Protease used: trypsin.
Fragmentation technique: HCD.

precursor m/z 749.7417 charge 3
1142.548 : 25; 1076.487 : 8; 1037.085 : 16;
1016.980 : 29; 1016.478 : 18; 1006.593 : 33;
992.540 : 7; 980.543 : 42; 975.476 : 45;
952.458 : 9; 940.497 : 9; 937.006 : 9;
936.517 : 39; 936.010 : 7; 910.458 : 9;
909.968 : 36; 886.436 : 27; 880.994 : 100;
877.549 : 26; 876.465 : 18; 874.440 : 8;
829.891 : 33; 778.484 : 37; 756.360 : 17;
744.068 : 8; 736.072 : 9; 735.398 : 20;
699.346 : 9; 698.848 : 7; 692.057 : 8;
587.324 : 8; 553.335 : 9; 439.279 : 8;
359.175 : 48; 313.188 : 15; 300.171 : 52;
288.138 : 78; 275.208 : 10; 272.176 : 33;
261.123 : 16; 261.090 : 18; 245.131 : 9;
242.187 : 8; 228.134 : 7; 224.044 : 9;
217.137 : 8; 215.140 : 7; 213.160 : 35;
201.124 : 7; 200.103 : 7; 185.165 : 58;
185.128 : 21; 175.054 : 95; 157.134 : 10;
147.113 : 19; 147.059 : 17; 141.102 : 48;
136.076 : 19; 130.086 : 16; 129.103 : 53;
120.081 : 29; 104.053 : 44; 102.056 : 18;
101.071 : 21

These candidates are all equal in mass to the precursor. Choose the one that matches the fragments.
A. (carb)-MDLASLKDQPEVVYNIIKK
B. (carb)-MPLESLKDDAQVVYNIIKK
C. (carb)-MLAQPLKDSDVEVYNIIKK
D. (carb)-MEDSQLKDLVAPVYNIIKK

Answer: C

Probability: 99%
Peak assignments: 101.071: imm(Q); 102.056: imm(E); 104.053: imm(M); 129.103: y1-18; 130.086: y1-17; 136.076: imm(Y); 147.059: a1; 147.113: y1; 157.134: internal-LA-28; 175.054: b1; 185.128: internal-LA; 200.103: internal-AQ; 228.134: internal-NI; 242.187: internal-LK; 275.208: y2; 288.138: b2; 313.188: internal-LAQ; 359.175: b3; 439.279: y7^2; 553.335: y9^2; 744.068: parent-17^3; 778.484: y6; 877.549: y7; 880.994: y15^2; 936.010: y16-18^2; 936.517: y16-17^2; 940.497: b8; 980.543: y17^2; 1006.593: y8; 1037.085: y18^2; 1142.548: b10